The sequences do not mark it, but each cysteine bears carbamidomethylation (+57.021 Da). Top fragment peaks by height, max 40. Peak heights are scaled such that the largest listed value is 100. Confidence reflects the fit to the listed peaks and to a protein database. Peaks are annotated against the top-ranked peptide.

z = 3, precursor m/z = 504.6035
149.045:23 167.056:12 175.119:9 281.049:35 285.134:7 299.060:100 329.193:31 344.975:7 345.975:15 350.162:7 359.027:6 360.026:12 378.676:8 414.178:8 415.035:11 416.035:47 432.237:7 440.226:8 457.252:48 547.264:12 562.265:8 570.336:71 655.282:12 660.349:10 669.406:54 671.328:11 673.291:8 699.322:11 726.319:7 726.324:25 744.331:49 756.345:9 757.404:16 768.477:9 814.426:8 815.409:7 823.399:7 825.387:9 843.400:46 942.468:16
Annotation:
175.119 y1
285.134 b2
329.193 y3
414.178 b3
440.226 y4-NH3
457.252 y4
570.336 y5
655.282 b6-H2O
669.406 y6
673.291 b6
726.319 b7-H2O
744.331 b7
768.477 y7
815.409 a8
825.387 b8-H2O
843.400 b8
942.468 b9
Sequence: FHETGTAVVIQGPR
Estimated confidence: firm, 99%
Other candidates: n/a
Chemical formula: C67H106N20O20; Precursor mass error: -0.4 ppm; Share of listed intensity explained: 49%; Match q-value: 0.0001; Source protein: S-methyl-5'-thioadenosine phosphorylase (LOC113499273, A0A7E5W4R3); Neutral mass: 1510.789 Da; Order taken from the database: F1-H2, T4-T6, G12-P13

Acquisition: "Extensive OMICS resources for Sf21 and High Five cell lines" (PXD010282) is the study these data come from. Organisms in this study: Spodoptera frugiperda and Trichoplusia ni. Conditions of this sample: strain: High Five; material: cells; extract: tryptic peptides, high pH reversed-phase prefractionated; method: MaxQuant Andromeda peak list, HCD FTMS. The digest was prepared with trypsin. Note that fragments of known charge are reported as if singly charged.